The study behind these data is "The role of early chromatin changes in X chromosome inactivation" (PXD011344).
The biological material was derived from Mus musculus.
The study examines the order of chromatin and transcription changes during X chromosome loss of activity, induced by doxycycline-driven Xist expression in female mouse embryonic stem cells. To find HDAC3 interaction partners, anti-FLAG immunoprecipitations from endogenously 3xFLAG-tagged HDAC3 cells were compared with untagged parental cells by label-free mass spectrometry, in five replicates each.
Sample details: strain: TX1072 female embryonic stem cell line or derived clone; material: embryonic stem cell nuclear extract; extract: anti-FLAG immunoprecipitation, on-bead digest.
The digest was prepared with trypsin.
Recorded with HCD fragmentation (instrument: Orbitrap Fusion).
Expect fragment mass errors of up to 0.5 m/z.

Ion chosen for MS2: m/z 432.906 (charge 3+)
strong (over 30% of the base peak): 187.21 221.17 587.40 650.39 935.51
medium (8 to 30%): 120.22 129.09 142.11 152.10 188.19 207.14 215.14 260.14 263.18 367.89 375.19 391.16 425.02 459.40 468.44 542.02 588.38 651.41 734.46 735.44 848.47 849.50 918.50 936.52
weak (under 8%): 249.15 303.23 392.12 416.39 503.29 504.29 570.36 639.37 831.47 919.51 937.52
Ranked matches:
  LTFSNFGNLRK	99%
PTMs: none | Calculated monoisotopic mass: 1295.6986 Da | Explained intensity: 68% | Backbone bonds with an ion: 7 of 10 | From protein: Liprin-beta-1 (Ppfibp1, Q8C8U0) | Position in protein: 864-874 | Species: Mus musculus | Order taken from the database: L1-T2, G7-N8, R10-K11
Assignments: 303.23 y_2; 152.10 y_2++; 416.39 y_3; 587.40 y_5; 734.46 y_6; 367.89 y_6++; 848.47 y_7; 425.02 y_7++; 935.51 y_8; 468.44 y_8++; 542.02 y_9++; 215.14 b_2; 129.09 y_1-H2O; 570.36 y_5-NH3; 831.47 y_7-NH3; 918.50 y_8-NH3; 459.40 y_8-H2O++; 375.19 b_7-H2O++; 187.21 a_2; 120.22 immonium F; 588.38 y_5 M+1; 735.44 y_6 M+1; 849.50 y_7 M+1; 919.51 y_8-NH3 M+1; 936.52 y_8 M+1